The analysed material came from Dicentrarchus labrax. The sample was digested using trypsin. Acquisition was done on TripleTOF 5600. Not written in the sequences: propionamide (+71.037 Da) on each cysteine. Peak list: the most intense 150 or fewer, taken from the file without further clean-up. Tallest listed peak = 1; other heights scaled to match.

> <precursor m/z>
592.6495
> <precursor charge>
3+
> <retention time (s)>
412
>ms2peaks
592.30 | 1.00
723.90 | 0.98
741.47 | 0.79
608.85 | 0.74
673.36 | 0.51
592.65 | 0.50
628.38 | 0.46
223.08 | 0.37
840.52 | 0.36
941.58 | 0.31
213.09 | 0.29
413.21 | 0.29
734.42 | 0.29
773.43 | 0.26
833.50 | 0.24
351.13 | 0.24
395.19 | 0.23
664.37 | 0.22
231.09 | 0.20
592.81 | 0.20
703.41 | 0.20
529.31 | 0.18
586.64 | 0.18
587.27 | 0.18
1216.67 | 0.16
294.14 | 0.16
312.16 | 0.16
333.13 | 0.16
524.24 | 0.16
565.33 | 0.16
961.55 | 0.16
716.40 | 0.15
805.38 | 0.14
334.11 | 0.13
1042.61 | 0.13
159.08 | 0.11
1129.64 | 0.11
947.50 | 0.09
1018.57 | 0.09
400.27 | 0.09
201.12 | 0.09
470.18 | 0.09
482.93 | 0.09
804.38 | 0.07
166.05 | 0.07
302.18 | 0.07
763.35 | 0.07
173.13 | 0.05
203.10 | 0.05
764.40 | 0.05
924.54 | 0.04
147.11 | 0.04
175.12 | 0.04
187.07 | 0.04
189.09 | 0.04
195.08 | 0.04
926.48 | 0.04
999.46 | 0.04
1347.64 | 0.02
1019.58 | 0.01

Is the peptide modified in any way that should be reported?
Modifications to report: none.

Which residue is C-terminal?
Arginine, i.e. R.

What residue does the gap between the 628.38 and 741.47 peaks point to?
It works out to 113.09, which fits leucine or isoleucine (L/I) (residue mass 113.08).

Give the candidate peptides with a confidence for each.
ETVTESSTTVIVEKPR - high

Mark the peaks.
y1: 175.12
a2: 203.10
b2-H2O: 213.09
b2: 231.09
b3-H2O: 312.16
y3: 400.27
b4-H2O: 413.21
y13³⁺: 482.93
y4: 529.31
y10²⁺: 565.33
parent-H2O³⁺: 586.64
parent³⁺: 592.65
y11²⁺: 608.85
y5: 628.38
y12-H2O²⁺: 664.37
y12²⁺: 673.36
y13²⁺: 723.90
y6: 741.47
y14²⁺: 773.43
y7: 840.52
y8-NH3: 924.54
y8: 941.58
y9: 1042.61
y10: 1129.64
y11: 1216.67